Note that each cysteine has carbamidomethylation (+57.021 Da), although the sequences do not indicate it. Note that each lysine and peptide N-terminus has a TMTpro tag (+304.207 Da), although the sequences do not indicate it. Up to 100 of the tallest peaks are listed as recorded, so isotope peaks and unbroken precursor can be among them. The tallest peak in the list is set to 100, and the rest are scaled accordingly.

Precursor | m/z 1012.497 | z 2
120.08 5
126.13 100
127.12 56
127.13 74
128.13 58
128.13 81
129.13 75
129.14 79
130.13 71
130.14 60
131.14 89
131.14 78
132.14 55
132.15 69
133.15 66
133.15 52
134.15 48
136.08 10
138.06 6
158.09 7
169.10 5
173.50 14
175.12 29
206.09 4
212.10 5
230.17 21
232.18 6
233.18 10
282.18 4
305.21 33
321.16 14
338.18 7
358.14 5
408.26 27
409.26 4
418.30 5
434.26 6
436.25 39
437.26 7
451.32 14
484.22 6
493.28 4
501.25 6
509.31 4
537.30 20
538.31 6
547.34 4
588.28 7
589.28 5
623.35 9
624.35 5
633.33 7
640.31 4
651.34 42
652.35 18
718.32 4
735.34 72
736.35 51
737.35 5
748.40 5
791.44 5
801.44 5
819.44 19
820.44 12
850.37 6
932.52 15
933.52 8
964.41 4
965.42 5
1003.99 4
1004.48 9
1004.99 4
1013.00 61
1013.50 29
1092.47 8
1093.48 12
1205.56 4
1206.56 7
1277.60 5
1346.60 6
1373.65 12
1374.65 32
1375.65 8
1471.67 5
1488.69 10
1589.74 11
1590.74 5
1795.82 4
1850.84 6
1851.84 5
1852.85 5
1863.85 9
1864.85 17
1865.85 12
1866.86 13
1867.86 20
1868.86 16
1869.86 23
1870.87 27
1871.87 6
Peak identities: 175.12 -> y(1), 338.18 -> y(2), 501.25 -> y(3), 588.28 -> y(4), 735.34 -> y(5), 850.37 -> y(6), 964.41 -> y(7), 1092.47 -> y(8), 1205.56 -> y(9), 1373.65 -> y(11), 436.25 -> b(1), 537.30 -> b(2), 651.34 -> b(3), 748.40 -> b(4), 819.44 -> b(5), 932.52 -> b(6), 158.09 -> y(1)-17, 321.16 -> y(2)-17, 484.22 -> y(3)-17, 718.32 -> y(5)-17, 633.33 -> b(3)-18, 408.26 -> a(1), 509.31 -> a(2), 623.35 -> a(3), 791.44 -> a(5), 1003.99 -> p-17(2+), 169.10 -> internal PA, 212.10 -> internal NP, 282.18 -> internal PAI, 358.14 -> internal QND, 120.08 -> imm. F, 136.08 -> imm. Y, 305.21 -> intact tag, 126.13 -> reporter ion, 127.12 -> reporter ion, 127.13 -> reporter ion, 128.13 -> reporter ion, 128.13 -> reporter ion, 129.13 -> reporter ion, 129.14 -> reporter ion, 130.13 -> reporter ion, 130.14 -> reporter ion, 131.14 -> reporter ion, 131.14 -> reporter ion, 132.14 -> reporter ion, 132.15 -> reporter ion, 133.15 -> reporter ion, 133.15 -> reporter ion, 134.15 -> reporter ion, 409.26 -> a(1)+i, 437.26 -> b(1)+i, 538.31 -> b(2)+i, 589.28 -> y(4)+i, 624.35 -> a(3)+i, 652.35 -> b(3)+i, 736.35 -> y(5)+i, 737.35 -> y(5)+2i, 820.44 -> b(5)+i, 933.52 -> b(6)+i, 1004.48 -> p-17(2+)+i, 1004.99 -> p-17(2+)+2i
Proposed peptide: MTNPAIQNDFSYYR (prob. 0.99)
Formula: C84[13C]7H135N21[15N]2O27S; Theoretical neutral mass: 2022.9794 Da; Matched intensity: 79%; Bonds covered: 13 of 13; From protein: Fam49b protein (Cyrib, B2GUZ9); Residues: 147-160; Species: Rattus norvegicus; Precursor neutral mass: 2022.979 Da

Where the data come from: Species of origin: Rattus norvegicus. Conditions of this sample: material: whole brain. Proteolytic enzyme: trypsin. These are HCD spectra acquired on Orbitrap Fusion.